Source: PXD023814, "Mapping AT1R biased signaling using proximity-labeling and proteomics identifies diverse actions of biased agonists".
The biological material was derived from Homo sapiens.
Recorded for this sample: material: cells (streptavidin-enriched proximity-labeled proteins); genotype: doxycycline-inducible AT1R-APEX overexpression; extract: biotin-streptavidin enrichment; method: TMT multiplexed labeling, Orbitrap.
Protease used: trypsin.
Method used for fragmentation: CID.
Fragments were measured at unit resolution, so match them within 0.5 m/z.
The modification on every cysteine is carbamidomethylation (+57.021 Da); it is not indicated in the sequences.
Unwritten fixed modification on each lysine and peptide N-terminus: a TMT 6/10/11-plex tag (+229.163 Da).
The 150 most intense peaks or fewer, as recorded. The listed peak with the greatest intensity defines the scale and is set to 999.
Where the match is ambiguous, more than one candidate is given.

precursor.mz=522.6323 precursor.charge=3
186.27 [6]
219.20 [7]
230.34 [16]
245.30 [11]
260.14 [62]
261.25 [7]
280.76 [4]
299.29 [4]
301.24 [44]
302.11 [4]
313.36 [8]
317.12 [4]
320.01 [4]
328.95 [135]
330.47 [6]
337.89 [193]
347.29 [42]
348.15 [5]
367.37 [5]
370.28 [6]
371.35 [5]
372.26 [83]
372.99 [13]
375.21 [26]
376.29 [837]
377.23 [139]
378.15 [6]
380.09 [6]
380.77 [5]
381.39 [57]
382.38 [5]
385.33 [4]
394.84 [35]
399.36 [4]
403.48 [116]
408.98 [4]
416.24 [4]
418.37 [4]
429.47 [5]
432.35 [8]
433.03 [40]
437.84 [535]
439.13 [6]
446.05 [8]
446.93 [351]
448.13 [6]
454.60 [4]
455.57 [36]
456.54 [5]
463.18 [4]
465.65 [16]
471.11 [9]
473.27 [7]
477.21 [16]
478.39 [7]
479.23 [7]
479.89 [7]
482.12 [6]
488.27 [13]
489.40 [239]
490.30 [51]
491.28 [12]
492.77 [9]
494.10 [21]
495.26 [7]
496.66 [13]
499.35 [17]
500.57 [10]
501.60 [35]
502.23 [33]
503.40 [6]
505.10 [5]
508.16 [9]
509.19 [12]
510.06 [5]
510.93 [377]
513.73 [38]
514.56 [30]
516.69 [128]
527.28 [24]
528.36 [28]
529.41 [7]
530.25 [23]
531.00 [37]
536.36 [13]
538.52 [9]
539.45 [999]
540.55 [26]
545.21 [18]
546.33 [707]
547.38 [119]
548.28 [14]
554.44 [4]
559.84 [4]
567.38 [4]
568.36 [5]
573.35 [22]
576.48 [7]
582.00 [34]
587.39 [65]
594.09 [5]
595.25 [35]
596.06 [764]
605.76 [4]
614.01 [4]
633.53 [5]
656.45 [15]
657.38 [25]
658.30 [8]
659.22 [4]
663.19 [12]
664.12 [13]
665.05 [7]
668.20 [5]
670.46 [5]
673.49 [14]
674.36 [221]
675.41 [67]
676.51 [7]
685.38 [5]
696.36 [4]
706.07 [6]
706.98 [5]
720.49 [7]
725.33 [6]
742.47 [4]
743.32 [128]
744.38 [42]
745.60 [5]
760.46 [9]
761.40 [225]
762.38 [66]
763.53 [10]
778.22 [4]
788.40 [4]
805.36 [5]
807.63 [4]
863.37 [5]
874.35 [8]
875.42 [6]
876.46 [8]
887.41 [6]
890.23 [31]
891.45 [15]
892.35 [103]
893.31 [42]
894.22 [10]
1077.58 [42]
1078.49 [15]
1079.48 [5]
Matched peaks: y1 +K at 376.29; y2 +L at 489.40; y3 +G at 546.33; y5++ +MQ at 403.48; b1 +A at 301.24; b3 +PE at 527.28; b5 +FS at 761.40; b7++ +MQ at 510.93; b8 +G at 1077.58; b8++ at 539.45; b9++ +L at 596.06; y3-H2O at 528.36; y4-NH3 at 657.38; b5-H2O at 743.32; b5-H2O++ at 372.26; b8-H2O++ at 530.25; y4++ or b4++ at 337.89; b6-H2O++ or y6-H2O++ at 437.84; y6++ or b6++ at 446.93; b4 or y4 at 674.36; b6 or y6 at 892.35; precursor-H2O+++ at 516.69; y1 isotope at 377.23; y2 isotope at 490.30; y3-H2O isotope at 529.41; y3 isotope at 547.38; y4-NH3 isotope at 658.30; b5-H2O isotope at 744.38; b5 isotope at 762.38; b8 isotope at 1078.49
Putative peptide: APEFSMQGLK
Estimated probability: 0.99
Lower-ranked matches: none
Chemical formula: C65[13C]8H118N14[15N]2O19S
Calculated mass: 1564.8689 Da
Neutral mass: 1564.875 Da